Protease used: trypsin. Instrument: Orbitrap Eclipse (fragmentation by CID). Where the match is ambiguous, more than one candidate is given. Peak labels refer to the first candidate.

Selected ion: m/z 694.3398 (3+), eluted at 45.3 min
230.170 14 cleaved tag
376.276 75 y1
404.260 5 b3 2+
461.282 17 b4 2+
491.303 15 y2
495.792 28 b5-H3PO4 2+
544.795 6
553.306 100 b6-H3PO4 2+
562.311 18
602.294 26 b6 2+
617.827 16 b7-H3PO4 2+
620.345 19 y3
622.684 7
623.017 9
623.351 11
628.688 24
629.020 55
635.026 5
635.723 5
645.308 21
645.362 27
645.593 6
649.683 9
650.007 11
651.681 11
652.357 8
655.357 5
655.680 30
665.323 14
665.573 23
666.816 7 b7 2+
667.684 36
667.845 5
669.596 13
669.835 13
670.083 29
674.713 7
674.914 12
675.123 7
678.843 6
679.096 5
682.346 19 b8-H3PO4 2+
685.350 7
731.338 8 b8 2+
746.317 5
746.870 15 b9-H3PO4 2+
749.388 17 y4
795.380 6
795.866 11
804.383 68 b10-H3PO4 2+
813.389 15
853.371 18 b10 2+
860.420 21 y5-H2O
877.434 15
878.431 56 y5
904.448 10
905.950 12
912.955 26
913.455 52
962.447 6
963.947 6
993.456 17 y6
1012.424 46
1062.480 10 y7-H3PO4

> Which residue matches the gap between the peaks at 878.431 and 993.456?
The separation is 115.025, consistent with aspartate (D) at residue mass 115.027.

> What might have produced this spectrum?
  (tmt)-GK(tmt)YNS(ph)DEEEDK(tmt) (0.98)

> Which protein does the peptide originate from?
Pre-mRNA-splicing factor CWC26, putative (PF3D7_1246600, Q8I4W6), residues 198 to 208.